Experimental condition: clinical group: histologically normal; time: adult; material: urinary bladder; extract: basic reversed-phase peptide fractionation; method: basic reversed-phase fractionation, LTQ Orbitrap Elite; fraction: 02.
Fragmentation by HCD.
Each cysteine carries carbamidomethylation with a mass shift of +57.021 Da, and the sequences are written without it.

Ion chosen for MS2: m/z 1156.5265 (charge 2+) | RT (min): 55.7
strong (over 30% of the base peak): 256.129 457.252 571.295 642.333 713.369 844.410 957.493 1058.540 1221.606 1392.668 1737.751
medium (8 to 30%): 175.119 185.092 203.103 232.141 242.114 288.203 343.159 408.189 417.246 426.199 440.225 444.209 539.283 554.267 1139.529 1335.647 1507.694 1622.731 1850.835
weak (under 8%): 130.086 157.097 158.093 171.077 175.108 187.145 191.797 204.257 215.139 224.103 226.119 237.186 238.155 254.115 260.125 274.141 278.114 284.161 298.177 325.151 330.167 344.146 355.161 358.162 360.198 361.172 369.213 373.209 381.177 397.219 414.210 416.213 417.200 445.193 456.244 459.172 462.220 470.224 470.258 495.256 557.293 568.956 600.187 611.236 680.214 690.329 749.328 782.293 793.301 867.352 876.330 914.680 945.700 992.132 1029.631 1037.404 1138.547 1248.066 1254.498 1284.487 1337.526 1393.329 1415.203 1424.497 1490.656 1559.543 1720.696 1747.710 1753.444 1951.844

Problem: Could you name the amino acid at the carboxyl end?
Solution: Residue: arginine (R).

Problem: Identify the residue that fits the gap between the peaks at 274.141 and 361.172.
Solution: gap=87.031; residue=serine (S); residue mass=87.032

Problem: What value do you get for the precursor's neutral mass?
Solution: By the relation M = (m/z − 1.00728) × 2, M is 2311.038 Da.

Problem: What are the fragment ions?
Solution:
457.252,y4
844.410,y8
713.369,y7
1058.540,y10
571.295,y5
642.333,y6
1392.668,y13
1737.751,y16
1221.606,y11
957.493,y9
256.129,b3-H2O
185.092,b2-H2O
440.225,y4-NH3
1507.694,y14
175.119,y1
232.141,y2
1850.835,y17
1622.731,y15
203.103,b2
242.114,internal-TAS-H2O
343.159,b4-H2O
444.209,b5-H2O
1335.647,y12
554.267,y5-NH3
274.141,b3
175.108,a2
361.172,b4
278.114,internal-NY
187.145,internal-TL-CO
226.119,internal-PQ
330.167,internal-TLD
417.200,internal-STLD
158.093,y1-NH3
215.139,internal-TL
557.293,b6-H2O
462.220,b5
459.172,internal-LDDD
445.193,internal-TLDD
360.198,y3
260.125,internal-TAS
690.329,b7
344.146,internal-LDD
373.209,internal-ASTL

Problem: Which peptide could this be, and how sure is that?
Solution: TTASTLDDDGNYTIMAANPQGR [0.99]